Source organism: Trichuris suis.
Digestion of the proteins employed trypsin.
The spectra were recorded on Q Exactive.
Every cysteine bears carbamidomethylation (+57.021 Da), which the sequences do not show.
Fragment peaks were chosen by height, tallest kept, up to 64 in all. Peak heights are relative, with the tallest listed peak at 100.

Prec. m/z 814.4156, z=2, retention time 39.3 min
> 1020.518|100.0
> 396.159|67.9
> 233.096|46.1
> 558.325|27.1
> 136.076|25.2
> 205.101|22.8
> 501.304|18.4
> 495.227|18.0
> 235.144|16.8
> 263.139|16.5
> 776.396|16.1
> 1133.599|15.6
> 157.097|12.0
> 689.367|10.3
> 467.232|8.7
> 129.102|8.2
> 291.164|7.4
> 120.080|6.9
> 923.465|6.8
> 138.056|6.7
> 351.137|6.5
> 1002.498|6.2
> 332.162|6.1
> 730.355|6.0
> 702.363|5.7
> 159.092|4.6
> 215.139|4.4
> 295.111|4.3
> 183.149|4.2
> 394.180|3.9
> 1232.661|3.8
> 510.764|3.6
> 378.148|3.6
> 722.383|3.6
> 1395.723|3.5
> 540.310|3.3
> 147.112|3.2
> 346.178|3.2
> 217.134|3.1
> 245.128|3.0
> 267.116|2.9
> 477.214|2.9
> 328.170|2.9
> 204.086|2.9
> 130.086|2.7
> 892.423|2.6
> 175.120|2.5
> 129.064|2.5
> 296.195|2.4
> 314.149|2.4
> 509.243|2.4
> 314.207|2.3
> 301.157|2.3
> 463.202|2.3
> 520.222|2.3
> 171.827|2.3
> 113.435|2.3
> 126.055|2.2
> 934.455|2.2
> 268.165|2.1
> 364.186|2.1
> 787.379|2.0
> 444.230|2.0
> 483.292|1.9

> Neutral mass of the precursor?
The expression (m/z − 1.00728) × 2 evaluates to 1626.817 Da.

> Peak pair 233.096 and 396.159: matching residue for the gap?
The peaks are 163.063 apart, matching tyrosine (Y) with residue mass 163.063.

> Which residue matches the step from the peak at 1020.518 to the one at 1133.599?
The observed gap, 113.081, agrees with the residue mass of leucine or isoleucine (L/I), 113.084.

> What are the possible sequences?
{"TMYVIPFSMGPIGSK": 0.99}

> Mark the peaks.
F immonium	120.080
y1-H2O	129.102
y1-NH3	130.086
Y immonium	136.076
y1	147.112
a2	205.101
int(PF-CO)	217.134
b2	233.096
int(YV-CO)	235.144
int(PF)	245.128
int(YV)	263.139
int(MY-CO)	267.116
int(GPI)	268.165
y3	291.164
int(MY)	295.111
int(PFS-H2O)	314.149
int(PFS)	332.162
b3-H2O	378.148
int(MYV)	394.180
b3	396.159
int(PFSM)	463.202
a4	467.232
b4-H2O	477.214
y5-H2O	483.292
b4	495.227
y5	501.304
y10(2+)	510.764
int(PFSMG)	520.222
y6-H2O	540.310
y6	558.325
y7	689.367
y8	776.396
y9	923.465
y10-H2O	1002.498
y10	1020.518
y11	1133.599
y12	1232.661
y13	1395.723

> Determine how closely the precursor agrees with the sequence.
That is an error of +1.0 ppm, since the calculated m/z is 814.4148.

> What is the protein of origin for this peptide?
phosphoenolpyruvate carboxykinase (GTP) (M513_02015, A0A085MIT4), residues 153 to 167.

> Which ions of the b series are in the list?
b2, b3 and b4.

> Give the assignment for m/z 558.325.
That peak, m/z 558.325, is y6: the last 6 residues (GPIGSK), charge 1+.